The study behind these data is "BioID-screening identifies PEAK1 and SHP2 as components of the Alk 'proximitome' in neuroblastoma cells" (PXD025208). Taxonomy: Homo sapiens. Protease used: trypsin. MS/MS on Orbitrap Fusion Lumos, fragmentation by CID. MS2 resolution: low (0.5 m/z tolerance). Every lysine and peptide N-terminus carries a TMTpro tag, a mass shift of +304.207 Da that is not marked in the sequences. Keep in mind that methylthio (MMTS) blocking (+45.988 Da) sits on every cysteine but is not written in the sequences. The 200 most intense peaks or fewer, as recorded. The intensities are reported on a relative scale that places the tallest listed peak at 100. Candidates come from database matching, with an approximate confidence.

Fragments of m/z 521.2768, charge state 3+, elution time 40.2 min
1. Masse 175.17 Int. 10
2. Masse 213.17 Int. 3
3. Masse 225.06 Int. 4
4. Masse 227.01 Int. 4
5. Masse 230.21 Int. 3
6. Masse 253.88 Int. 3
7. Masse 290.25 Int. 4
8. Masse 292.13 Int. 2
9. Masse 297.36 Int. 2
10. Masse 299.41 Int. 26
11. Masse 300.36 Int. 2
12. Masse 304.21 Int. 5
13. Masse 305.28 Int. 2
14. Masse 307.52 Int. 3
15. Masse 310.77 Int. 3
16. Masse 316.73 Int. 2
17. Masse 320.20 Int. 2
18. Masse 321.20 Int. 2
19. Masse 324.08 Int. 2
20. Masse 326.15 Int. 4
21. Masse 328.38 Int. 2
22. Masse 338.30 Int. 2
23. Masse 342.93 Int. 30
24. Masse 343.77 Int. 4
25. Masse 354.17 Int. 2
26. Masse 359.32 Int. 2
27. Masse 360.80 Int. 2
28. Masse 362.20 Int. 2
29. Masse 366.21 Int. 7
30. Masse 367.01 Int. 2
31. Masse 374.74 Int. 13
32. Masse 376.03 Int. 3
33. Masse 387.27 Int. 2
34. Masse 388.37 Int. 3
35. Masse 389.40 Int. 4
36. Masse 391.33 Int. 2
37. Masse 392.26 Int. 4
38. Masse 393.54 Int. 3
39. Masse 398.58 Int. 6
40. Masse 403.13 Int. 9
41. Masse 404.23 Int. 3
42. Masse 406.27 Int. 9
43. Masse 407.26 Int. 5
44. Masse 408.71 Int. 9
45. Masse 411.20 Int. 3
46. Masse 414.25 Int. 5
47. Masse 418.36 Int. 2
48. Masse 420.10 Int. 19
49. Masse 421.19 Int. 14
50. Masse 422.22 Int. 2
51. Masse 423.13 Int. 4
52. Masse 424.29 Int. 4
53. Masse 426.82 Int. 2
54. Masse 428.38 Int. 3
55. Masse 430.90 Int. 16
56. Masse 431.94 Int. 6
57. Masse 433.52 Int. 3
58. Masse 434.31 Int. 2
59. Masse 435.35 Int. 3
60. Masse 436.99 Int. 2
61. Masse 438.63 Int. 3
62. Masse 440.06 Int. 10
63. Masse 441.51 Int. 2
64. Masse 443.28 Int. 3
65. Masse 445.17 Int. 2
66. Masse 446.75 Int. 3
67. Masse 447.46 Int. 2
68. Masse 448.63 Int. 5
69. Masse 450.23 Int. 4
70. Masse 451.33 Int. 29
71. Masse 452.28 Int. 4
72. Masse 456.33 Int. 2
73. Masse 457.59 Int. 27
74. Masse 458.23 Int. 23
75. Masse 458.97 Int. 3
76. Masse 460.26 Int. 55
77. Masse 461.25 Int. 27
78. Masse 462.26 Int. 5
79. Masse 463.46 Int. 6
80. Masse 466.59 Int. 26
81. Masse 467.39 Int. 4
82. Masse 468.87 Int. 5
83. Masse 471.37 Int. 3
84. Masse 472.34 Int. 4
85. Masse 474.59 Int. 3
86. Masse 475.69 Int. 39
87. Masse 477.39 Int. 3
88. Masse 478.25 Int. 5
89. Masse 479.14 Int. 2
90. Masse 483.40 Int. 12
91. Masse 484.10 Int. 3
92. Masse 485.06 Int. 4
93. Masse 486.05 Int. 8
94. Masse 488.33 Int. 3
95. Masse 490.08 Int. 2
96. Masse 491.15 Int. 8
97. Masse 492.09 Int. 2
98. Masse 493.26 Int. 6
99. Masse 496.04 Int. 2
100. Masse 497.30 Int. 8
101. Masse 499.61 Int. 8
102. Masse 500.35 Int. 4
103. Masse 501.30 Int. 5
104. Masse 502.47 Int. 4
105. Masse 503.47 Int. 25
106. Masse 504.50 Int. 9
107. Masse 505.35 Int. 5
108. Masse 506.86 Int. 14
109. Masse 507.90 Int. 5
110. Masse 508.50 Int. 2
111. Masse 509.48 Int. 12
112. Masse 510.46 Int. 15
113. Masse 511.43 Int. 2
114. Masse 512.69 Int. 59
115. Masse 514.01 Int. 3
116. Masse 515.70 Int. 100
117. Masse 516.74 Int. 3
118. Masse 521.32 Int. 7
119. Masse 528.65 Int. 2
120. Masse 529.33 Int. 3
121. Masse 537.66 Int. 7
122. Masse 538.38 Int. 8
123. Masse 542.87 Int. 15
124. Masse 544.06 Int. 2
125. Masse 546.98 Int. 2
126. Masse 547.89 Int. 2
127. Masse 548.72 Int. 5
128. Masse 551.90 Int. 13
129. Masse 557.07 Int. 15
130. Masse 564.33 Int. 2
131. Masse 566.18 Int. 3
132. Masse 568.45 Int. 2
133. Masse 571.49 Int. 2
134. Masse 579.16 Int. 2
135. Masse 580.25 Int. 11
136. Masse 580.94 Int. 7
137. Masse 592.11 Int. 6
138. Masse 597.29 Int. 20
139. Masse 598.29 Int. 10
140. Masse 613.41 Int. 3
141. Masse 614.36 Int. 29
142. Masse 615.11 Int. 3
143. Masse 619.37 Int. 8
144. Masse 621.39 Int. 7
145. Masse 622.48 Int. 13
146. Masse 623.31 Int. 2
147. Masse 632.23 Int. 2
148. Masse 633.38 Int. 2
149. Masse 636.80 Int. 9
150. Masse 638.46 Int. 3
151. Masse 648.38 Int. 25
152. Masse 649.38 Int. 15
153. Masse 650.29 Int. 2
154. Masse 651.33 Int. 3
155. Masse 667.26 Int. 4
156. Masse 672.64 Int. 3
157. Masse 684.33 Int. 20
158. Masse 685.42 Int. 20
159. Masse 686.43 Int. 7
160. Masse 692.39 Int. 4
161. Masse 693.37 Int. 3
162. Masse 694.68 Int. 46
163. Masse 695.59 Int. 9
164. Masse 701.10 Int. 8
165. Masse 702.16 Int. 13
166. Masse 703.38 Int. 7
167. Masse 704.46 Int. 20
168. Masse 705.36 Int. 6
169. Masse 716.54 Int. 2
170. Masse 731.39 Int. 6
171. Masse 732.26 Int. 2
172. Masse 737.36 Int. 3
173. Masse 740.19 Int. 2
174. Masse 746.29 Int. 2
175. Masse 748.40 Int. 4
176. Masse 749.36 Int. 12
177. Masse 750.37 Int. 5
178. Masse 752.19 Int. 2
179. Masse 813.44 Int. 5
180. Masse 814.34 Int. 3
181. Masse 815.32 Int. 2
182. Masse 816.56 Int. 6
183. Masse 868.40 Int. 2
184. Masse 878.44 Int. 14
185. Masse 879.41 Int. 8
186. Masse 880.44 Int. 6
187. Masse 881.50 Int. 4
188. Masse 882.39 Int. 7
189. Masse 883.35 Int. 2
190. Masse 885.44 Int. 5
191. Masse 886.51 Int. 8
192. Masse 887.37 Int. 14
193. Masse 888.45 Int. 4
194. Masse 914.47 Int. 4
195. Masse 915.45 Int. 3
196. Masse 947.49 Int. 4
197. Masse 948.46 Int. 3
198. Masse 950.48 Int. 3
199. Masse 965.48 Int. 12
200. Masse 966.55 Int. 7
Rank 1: TLETESHGLDR
Certainty: almost certain
Next best: none close
Monoisotopic mass: 1560.8068 Da | Mass error: +1.1 ppm | Share of listed intensity explained: 34% | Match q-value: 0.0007 | Species: Homo sapiens
Interpreted peaks:
ion	m/z
y1	175.17
y3	403.13
y4	460.26
y5	597.29
y5^2	299.41
y6	684.33
y6^2	342.93
y7	813.44
y8	914.47
y8^2	457.59
b1	406.27
b3	648.38
b4	749.36
b5	878.44
b5^2	440.06
b6	965.48
b6^2	483.40
b7^2	551.90
b9^2	636.80
b10^2	694.68
b5-18^2	430.90
b8^2 or y5-17	580.25
parent-18^3	515.70
y3 isotope	404.23
y5 isotope	598.29
b4 isotope	750.37
y7 isotope	814.34
b5 isotope	879.41
b6 isotope	966.55